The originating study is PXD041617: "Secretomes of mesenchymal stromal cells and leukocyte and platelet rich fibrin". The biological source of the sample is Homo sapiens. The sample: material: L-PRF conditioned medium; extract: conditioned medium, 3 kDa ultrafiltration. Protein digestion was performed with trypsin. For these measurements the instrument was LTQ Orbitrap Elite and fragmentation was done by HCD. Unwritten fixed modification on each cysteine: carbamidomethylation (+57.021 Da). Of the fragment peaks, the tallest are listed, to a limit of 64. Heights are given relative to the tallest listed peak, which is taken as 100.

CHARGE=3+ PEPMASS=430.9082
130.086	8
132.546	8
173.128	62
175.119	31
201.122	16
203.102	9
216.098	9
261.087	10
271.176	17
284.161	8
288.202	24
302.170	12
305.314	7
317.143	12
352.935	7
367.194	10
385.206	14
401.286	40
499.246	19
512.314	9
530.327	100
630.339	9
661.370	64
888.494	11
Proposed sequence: SLTTNIMEILR
Probability correct: 0.99
Formula: C55H99N15O18S | Theoretical neutral mass: 1289.7013 Da | Explained intensity: 92% | Cleavages seen: 8 of 10 | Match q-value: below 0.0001 | Neutral mass: 1289.703 Da | Specificity: one end was not made by the enzyme
Ions assigned:
mz,ion
175.119,y_1
288.202,y_2
401.286,y_3
530.327,y_4
661.370,y_5
888.494,y_7
201.122,b_2
302.170,b_3
630.339,b_6
271.176,y_2-NH3
512.314,y_4-H2O
284.161,b_3-H2O
385.206,b_4-H2O
499.246,b_5-H2O
173.128,a_2
203.102,int(TT)
216.098,int(TN)
261.087,int(ME)
317.143,int(TTN)